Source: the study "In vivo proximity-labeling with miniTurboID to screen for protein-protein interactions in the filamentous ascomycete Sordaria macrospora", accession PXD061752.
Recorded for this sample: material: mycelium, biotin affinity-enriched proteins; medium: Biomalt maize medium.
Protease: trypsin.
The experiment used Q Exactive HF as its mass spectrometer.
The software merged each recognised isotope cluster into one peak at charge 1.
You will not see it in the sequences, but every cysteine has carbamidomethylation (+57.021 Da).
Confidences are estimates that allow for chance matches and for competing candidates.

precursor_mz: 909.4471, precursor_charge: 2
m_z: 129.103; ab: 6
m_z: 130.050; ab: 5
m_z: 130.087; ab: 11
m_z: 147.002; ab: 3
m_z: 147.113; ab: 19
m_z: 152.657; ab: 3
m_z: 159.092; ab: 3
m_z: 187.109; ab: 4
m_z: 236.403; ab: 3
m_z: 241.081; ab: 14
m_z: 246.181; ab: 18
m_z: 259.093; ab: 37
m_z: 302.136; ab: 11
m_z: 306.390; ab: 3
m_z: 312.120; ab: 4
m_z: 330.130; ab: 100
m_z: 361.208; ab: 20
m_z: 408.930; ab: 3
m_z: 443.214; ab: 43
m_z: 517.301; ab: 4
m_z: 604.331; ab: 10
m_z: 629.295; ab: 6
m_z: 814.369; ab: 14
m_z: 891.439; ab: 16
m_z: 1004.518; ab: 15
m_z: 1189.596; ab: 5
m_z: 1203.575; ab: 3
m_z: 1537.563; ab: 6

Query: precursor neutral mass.
Taking the proton mass 1.00728 off the m/z and then multiplying by 2 gives 1816.880 Da.

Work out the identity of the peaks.
b3 330.130
b4 443.214
b2 259.093
y3 361.208
y1 147.113
y2 246.181
y9 891.439
y10 1004.518
b2-H2O 241.081
b7 814.369
y1-NH3 130.087
a3 302.136
y6 604.331
b5 629.295
y1-H2O 129.103
y12 1189.596
b1 130.050
b3-H2O 312.120
y5 517.301
W immonium 159.092

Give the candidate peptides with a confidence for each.
[+27.9949]-TEALWNALSEASGVDVK
Probability correct: 0.90

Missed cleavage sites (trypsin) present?
No site was missed.

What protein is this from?
Leukotriene A-4 hydrolase homolog (SMACR_09169, A0A8S9A0X3), residues 579 to 595.